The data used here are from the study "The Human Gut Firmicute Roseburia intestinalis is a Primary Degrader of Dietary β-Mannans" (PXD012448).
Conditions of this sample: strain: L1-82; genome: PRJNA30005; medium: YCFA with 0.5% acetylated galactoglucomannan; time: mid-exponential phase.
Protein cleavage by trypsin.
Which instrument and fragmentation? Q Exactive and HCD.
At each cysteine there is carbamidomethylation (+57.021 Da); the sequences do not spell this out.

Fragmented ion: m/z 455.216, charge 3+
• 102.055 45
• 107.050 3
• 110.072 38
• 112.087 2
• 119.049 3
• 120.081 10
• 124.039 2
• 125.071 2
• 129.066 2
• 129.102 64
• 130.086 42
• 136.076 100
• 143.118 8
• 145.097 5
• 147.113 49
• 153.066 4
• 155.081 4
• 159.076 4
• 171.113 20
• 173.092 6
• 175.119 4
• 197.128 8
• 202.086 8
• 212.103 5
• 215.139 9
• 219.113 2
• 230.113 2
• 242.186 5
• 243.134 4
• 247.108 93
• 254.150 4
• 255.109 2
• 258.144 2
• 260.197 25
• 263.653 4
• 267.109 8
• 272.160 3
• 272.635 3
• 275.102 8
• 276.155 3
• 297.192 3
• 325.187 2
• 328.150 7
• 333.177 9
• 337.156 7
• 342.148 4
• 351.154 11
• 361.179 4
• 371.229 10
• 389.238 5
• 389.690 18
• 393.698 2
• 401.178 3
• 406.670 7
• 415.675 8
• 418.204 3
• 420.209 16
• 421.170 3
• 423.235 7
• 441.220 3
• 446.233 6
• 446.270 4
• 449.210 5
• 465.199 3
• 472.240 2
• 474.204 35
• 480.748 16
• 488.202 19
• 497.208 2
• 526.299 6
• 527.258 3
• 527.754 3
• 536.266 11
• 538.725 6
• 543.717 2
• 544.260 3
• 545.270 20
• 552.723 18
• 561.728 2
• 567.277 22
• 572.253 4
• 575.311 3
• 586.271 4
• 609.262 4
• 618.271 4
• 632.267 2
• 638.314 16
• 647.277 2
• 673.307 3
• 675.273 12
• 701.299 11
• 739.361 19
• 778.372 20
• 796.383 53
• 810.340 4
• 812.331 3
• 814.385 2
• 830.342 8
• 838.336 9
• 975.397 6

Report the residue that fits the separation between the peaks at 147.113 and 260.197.
A gap of 113.084 fits leucine or isoleucine (L/I), residue mass 113.084.

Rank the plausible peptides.
(-17.03)-QYEDRYHELK
Certainty: very high, 99%

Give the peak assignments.
ion	m/z
y1	147.113
y2	260.197
y3	389.238
y4	526.299
y4^2	263.653
y6^2	423.235
y7^2	480.748
y8^2	545.270
y9^3	418.204
b2	275.102
b5	675.273
b6	838.336
b7	975.397
b7^2	488.202
b8^2	552.723
b9^2	609.262
y1-H2O	129.102
y1-NH3	130.086
y2-H2O	242.186
y3-H2O	371.229
y7-NH3^2	472.240
y8-H2O^2	536.266
b8-H2O^2	543.717
a2	247.108
a5	647.277
a6	810.340
p-H2O^3	449.210
int. EL-CO	215.139
int. EL	243.134
int. HE	267.109
int. EDR	401.178
int. DRYH	572.253
int. RYHE	586.271
immonium E	102.055
immonium H	110.072
immonium R-NH3	112.087
immonium Y	136.076